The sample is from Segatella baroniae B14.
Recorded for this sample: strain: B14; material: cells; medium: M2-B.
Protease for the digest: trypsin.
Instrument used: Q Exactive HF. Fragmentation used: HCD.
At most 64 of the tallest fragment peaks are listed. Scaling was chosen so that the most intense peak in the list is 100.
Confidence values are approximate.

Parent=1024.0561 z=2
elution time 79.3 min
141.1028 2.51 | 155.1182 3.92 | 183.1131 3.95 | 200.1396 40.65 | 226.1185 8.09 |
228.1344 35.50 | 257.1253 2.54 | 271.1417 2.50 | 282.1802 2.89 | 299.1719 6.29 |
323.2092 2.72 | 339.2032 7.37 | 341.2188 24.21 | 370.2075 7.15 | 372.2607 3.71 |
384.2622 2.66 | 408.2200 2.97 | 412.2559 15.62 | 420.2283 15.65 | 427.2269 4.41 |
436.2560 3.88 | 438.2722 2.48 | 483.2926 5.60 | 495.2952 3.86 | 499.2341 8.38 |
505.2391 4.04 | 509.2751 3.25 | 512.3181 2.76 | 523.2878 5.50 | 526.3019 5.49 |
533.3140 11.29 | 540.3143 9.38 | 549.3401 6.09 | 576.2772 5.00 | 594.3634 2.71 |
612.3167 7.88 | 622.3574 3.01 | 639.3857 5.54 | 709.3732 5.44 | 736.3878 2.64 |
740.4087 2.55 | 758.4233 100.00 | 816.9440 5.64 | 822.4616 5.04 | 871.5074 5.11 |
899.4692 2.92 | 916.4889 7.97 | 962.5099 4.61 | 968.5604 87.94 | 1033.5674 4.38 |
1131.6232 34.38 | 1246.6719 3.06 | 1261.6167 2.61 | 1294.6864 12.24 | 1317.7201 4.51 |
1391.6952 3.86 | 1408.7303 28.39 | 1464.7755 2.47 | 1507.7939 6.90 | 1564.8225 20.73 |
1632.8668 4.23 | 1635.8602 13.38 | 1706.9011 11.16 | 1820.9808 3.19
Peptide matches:
- NIIAAGVNYYPLPQIC[+57.0215]IK (99%)
Modified residues: carbamidomethylation on C16
Formula: C95H151N23O25S
Calculated mass: 2046.0972 Da
Backbone bonds with an ion: 13 of 17
Protein: Uncharacterized protein (PBR_0667, D8DZR0)
Protein positions: 389-406
Species: Segatella baroniae
Residues whose order the peaks leave open: N1-I2, P13-Q14, C16-K18
Ions assigned: 420.23 y3, 533.31 y4, 758.42 y6, 871.51 y7, 968.56 y8, 1131.62 y9, 1294.69 y10, 1408.73 y11, 1507.79 y12, 1564.82 y13, 1635.86 y14, 1706.90 y15, 228.13 b2, 341.22 b3, 412.26 b4, 483.29 b5, 540.31 b6, 639.39 b7, 916.49 b9, 1391.70 y11-NH3, 323.21 b3-H2O, 523.29 b6-NH3, 622.36 b7-NH3, 899.47 b9-NH3, 200.14 a2, 384.26 a4, 512.32 a6, 226.12 int PQ, 271.14 int GVN, 299.17 int AAGV, 339.20 int LPQ, 436.26 int PLPQ, 499.23 int PQIC[+57.0215], 549.34 int PLPQI, 612.32 int PQIC[+57.0215]I, 709.37 int PLPQIC[+57.0215]
Likely co-fragmented peptide: GMLDPAFANVAFNLTDPKK (2+, m/z 1025.02): 372.26 y3, 1033.57 y9, 1246.67 y11, 1317.72 y12, 1632.87 y15